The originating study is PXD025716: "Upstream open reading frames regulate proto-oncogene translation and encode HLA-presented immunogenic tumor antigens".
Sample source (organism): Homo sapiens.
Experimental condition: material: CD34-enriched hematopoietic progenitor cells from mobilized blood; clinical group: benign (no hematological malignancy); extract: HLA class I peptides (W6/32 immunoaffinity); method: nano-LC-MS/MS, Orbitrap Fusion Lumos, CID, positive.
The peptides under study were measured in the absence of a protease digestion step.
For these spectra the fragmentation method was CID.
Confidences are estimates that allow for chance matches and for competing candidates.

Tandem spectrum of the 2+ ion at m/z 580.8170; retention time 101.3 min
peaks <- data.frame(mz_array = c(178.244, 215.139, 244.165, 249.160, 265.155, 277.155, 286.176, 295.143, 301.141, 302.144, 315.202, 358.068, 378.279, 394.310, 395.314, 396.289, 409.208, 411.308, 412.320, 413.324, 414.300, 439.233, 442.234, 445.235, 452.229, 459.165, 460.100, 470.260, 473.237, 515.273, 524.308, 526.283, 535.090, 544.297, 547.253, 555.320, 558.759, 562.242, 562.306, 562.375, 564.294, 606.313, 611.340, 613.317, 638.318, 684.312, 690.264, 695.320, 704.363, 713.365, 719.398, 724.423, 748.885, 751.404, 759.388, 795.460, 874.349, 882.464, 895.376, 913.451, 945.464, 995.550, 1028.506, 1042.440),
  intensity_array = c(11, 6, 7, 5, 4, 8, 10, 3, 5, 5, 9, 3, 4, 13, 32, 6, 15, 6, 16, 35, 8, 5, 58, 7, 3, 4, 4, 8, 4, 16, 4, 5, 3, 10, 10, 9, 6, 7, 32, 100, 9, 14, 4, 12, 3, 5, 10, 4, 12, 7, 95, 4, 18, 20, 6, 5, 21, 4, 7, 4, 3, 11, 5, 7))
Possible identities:
#1 IYTDIIYIF 0.75
#2 YLSIELYFI 0.25
More than one peptide fits the precursor and some of the fragments.
Peak assignments (first sequence): 442.23: y3 +YIF, 555.32: y4 +I, 277.16: b2 +IY, 606.31: b5 +TDI, 719.40: b6 +I, 882.46: b7 +Y, 995.55: b8 +I, 249.16: a2